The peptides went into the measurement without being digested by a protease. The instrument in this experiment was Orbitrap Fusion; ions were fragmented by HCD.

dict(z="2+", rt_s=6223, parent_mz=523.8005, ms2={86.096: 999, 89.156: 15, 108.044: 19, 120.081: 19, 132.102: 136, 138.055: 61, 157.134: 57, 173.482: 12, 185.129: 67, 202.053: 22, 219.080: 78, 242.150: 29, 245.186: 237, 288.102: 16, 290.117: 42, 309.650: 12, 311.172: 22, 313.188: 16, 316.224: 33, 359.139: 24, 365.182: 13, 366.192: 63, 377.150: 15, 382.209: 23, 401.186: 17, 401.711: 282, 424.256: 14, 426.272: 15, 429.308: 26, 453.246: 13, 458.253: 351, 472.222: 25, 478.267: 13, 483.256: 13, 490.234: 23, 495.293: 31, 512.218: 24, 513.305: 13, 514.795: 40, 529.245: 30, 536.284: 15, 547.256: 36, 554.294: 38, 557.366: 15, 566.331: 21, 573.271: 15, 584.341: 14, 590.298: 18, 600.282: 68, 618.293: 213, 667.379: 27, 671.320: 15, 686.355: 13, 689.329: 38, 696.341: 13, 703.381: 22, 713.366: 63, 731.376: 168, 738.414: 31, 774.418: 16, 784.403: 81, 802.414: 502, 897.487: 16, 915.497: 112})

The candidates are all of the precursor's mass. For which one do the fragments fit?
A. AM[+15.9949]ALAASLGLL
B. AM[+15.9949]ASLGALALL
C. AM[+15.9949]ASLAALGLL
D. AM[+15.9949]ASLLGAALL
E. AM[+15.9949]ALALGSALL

AM[+15.9949]ASLGALALL, option B.

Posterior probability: 99%
Explained peaks:
| m/z | ion |
|---|---|
| 132.102 | y(1) |
| 245.186 | y(2) |
| 316.224 | y(3) |
| 429.308 | y(4) |
| 557.366 | y(6) |
| 219.080 | b(2) |
| 290.117 | b(3) |
| 377.150 | b(4) |
| 490.234 | b(5) |
| 547.256 | b(6) |
| 618.293 | b(7) |
| 731.376 | b(8) |
| 802.414 | b(9) |
| 915.497 | b(10) |
| 359.139 | b(4)-H2O |
| 472.222 | b(5)-H2O |
| 483.256 | b(6)-CH4SO |
| 529.245 | b(6)-H2O |
| 554.294 | b(7)-CH4SO |
| 600.282 | b(7)-H2O |
| 667.379 | b(8)-CH4SO |
| 713.366 | b(8)-H2O |
| 738.414 | b(9)-CH4SO |
| 784.403 | b(9)-H2O |
| 897.487 | b(10)-H2O |
| 590.298 | a(7) |
| 703.381 | a(8) |
| 774.418 | a(9) |
| 514.795 | prec-H2O 2+ |
| 157.134 | internal-AL-CO |
| 185.129 | internal-AL |
| 242.150 | internal-LGA |
| 313.188 | internal-GALA |
| 86.096 | immonium L/I |